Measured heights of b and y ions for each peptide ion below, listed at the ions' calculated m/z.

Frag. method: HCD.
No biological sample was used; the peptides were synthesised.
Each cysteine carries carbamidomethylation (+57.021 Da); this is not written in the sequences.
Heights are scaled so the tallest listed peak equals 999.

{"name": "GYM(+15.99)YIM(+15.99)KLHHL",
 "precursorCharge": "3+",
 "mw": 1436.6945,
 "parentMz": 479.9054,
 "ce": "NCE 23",
 "mass": [132.102, 136.078, 221.092, 269.161, 324.203, 368.127, 397.721, 406.220, 454.263, 519.304, 535.794, 585.278, 609.312, 647.399, 653.807, 690.844, 794.434],
 "height": [20, 100, 160, 70, 20, 60, 40, 40, 60, 20, 310, 10, 999, 20, 30, 10, 20],
 "ion": ["y1", "imm. Y", "b2", "y2", "y5(2+)", "b3", "y6(2+)", "y3", "y7(2+)", "y4", "y8(2+)", "b9(2+)", "y9(2+)", "y5", "b10(2+)", "y10(2+)", "y6"]}

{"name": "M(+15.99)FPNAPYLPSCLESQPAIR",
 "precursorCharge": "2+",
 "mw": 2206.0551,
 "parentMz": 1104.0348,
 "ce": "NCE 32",
 "mass": [175.119, 288.203, 295.111, 392.164, 456.293, 506.207, 577.244, 584.352, 629.316, 671.383, 674.297, 685.858, 800.426, 815.917, 851.435, 913.510, 950.444, 956.983, 1073.541, 1160.573, 1257.626, 1370.710, 1533.773, 1630.826, 1701.863, 1815.906, 1912.959],
 "height": [50, 10, 130, 30, 180, 50, 220, 20, 50, 90, 20, 20, 40, 50, 40, 30, 40, 50, 40, 50, 999, 120, 50, 539, 40, 20, 30],
 "ion": ["y1", "y2", "b2", "b3", "y4", "b4", "b5", "y5", "y11(2+)", "y6", "b6", "y12(2+)", "y7", "y14(2+)", "y15(2+)", "y8", "b8", "y17(2+)", "y9", "y10", "y11", "y12", "y13", "y14", "y15", "y16", "y17"]}

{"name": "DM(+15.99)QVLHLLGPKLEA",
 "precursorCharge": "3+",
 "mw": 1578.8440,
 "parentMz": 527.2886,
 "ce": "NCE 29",
 "mass": [219.098, 263.070, 279.168, 307.679, 332.182, 370.673, 391.128, 427.215, 460.277, 483.758, 489.293, 490.197, 545.835, 557.329, 595.369, 603.281, 614.351, 659.398, 681.384, 727.435, 732.916, 740.340, 745.905, 840.519, 853.424, 966.508, 977.578, 1090.662],
 "height": [68, 409, 45, 23, 45, 363, 170, 148, 114, 45, 454, 102, 409, 340, 352, 57, 885, 999, 57, 556, 613, 182, 91, 261, 114, 57, 57, 45],
 "ion": ["y2", "b2", "y5(2+)", "y6(2+)", "y3", "b6(2+)", "b3", "b7(2+)", "y4", "b8(2+)", "y9(2+)", "b4", "y10(2+)", "y5", "y11(2+)", "b5", "y6", "y12(2+)", "b12(2+)", "y7", "y13(2+)", "b6", "b13(2+)", "y8", "b7", "b8", "y9", "y10"]}

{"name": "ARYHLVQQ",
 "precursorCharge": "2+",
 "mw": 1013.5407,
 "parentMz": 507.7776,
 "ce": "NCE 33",
 "mass": [147.076, 264.638, 275.135, 321.180, 370.714, 374.203, 391.209, 434.743, 528.268, 641.352, 740.420, 868.479],
 "height": [310, 220, 180, 569, 260, 30, 50, 220, 999, 859, 879, 260],
 "ion": ["y1", "b4(2+)", "y2", "b5(2+)", "b6(2+)", "y3", "b3", "b7(2+)", "b4", "b5", "b6", "b7"]}

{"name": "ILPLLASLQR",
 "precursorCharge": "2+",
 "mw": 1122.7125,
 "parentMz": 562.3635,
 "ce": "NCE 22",
 "mass": [227.175, 324.228, 437.312, 449.279, 503.294, 505.821, 550.396, 574.331, 621.433, 687.415, 897.552],
 "height": [80, 20, 10, 999, 30, 20, 20, 40, 10, 40, 120],
 "ion": ["b2", "b3", "b4", "y8(2+)", "y4", "y9(2+)", "b5", "y5", "b6", "y6", "y8"]}

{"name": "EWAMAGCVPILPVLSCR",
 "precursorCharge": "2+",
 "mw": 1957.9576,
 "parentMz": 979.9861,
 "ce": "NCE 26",
 "mass": [316.129, 335.150, 387.166, 422.182, 518.207, 535.266, 589.244, 646.265, 731.387, 786.907, 806.296, 822.425, 844.471, 905.364, 957.555, 1054.608, 1115.501, 1153.676, 1228.585, 1313.707, 1370.728, 1441.765, 1572.806],
 "height": [30, 10, 120, 60, 40, 40, 90, 40, 330, 20, 80, 20, 110, 230, 10, 999, 30, 130, 50, 70, 200, 100, 20],
 "ion": ["b2", "y2", "b3", "y3", "b4", "y4", "b5", "b6", "y6", "y14(2+)", "b7", "y15(2+)", "y7", "b8", "y8", "y9", "b10", "y10", "b11", "y11", "y12", "y13", "y14"]}

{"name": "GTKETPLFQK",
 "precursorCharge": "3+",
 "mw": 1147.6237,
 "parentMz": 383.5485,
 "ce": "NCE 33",
 "mass": [147.113, 159.076, 211.624, 259.134, 275.171, 287.171, 307.661, 316.692, 416.214, 422.240, 517.262, 535.324, 614.314, 632.377],
 "height": [549, 130, 60, 50, 330, 80, 120, 140, 190, 999, 809, 440, 50, 170],
 "ion": ["y1", "b2", "y3(2+)", "b5(2+)", "y2", "b3", "b6(2+)", "y5(2+)", "b4", "y3", "b5", "y4", "b6", "y5"]}

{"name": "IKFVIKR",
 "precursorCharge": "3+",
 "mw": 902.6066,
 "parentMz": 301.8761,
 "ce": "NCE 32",
 "mass": [175.119, 242.186, 301.207, 303.214, 331.721, 416.298, 515.366, 662.435],
 "height": [999, 120, 90, 390, 40, 589, 939, 999],
 "ion": ["y1", "b2", "b5(2+)", "y2", "y5(2+)", "y3", "y4", "y5"]}

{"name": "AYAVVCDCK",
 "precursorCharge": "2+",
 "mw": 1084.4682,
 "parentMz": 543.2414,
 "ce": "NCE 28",
 "mass": [147.113, 235.108, 306.145, 307.143, 341.138, 390.673, 405.213, 422.170, 426.191, 504.282, 507.723, 582.201, 681.269, 780.338, 851.375, 1014.438],
 "height": [20, 599, 480, 190, 30, 20, 120, 70, 40, 20, 80, 300, 709, 480, 999, 20],
 "ion": ["y1", "b2", "b3", "y2", "y5(2+)", "y6(2+)", "b4", "y3", "y7(2+)", "b5", "y8(2+)", "y4", "y5", "y6", "y7", "y8"]}

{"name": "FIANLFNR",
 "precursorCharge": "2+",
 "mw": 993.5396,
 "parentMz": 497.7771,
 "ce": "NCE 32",
 "mass": [175.119, 261.160, 289.162, 332.197, 436.230, 549.314, 663.357, 734.394, 847.478],
 "height": [50, 140, 30, 20, 120, 80, 200, 999, 70],
 "ion": ["y1", "b2", "y2", "b3", "y3", "y4", "y5", "y6", "y7"]}

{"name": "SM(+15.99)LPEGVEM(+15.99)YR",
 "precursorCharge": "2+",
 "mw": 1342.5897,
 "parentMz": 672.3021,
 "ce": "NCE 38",
 "mass": [175.119, 235.075, 338.182, 348.159, 485.218, 498.726, 614.260, 713.329, 770.350, 899.393, 996.445, 1109.530],
 "height": [94, 999, 52, 83, 31, 83, 52, 21, 146, 94, 229, 31],
 "ion": ["y1", "b2", "y2", "b3", "y3", "y8(2+)", "y4", "y5", "y6", "y7", "y8", "y9"]}

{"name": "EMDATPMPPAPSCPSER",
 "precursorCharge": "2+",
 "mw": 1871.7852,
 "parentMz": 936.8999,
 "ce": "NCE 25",
 "mass": [175.119, 376.117, 447.154, 488.246, 548.202, 549.256, 645.255, 663.302, 713.826, 776.295, 832.362, 873.348, 1000.452, 1041.438, 1097.504, 1228.545, 1325.598, 1385.553, 1426.645],
 "height": [20, 40, 50, 90, 280, 629, 30, 380, 120, 260, 360, 20, 100, 150, 999, 20, 659, 10, 40],
 "ion": ["y1", "b3", "b4", "y4", "b5", "y10(2+)", "b6", "y12(2+)", "y13(2+)", "b7", "y7", "b8", "y9", "b10", "y10", "y11", "y12", "b13", "y13"]}

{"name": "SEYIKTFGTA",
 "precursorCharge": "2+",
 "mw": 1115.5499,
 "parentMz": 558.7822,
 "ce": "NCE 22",
 "mass": [191.103, 217.082, 248.124, 380.145, 395.193, 450.745, 493.229, 496.240, 514.258, 515.266, 621.324, 624.335, 722.372, 737.419, 869.440, 900.483, 926.462, 1027.510],
 "height": [70, 909, 40, 400, 20, 240, 140, 50, 80, 20, 10, 460, 30, 400, 50, 999, 80, 50],
 "ion": ["y2", "b2", "y3", "b3", "y4", "y8(2+)", "b4", "y5", "b9(2+)", "y9(2+)", "b5", "y6", "b6", "y7", "b7", "y8", "b8", "b9"]}